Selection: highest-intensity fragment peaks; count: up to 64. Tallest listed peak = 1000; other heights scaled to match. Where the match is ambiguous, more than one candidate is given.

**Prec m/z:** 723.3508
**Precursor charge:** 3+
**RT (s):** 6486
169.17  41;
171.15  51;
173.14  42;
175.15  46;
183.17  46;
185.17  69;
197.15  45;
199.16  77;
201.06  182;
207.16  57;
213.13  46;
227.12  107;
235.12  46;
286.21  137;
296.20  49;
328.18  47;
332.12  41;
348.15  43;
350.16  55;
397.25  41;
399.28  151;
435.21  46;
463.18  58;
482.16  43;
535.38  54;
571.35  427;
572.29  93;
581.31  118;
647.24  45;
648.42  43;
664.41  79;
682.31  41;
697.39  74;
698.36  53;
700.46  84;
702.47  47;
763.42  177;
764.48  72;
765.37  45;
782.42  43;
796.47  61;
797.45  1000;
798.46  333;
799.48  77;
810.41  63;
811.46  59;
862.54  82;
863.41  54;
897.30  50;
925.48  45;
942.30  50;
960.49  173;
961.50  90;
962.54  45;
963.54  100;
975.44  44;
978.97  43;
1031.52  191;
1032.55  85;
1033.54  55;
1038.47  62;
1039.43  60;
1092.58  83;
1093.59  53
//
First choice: FSDIYALC(nem)VAYPEPLGER 0.99
Mods: N-ethylmaleimide on C8
Molecular formula: C100H146N22O30S
Assigned peaks: y1 (175.15) | a2 (207.16) | b2 (235.12) | y2-H2O or y5++ (286.21) | b3-H2O (332.12) | b3 (350.16) | y7++ (399.28) | a4 (435.21) | b4 (463.18) | y5 (571.35) | y5 iso1 (572.29) | b6 (697.39) | y6 (700.46) | a7 (782.42) | y7 (797.45) | y7 iso1 (798.46) | b7 (810.41) | y8 (960.49) | y8 iso1 (961.50) | y9 (1031.52) | y9 iso1 (1032.55) | b8 (1038.47)

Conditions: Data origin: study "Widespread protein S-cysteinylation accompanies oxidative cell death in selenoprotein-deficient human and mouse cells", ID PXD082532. The study's record names Homo sapiens and Mus musculus. Proteins were digested with trypsin. Instrument used: Orbitrap Fusion Lumos. Fragmentation used: HCD. Expect fragment mass errors of up to 0.5 m/z.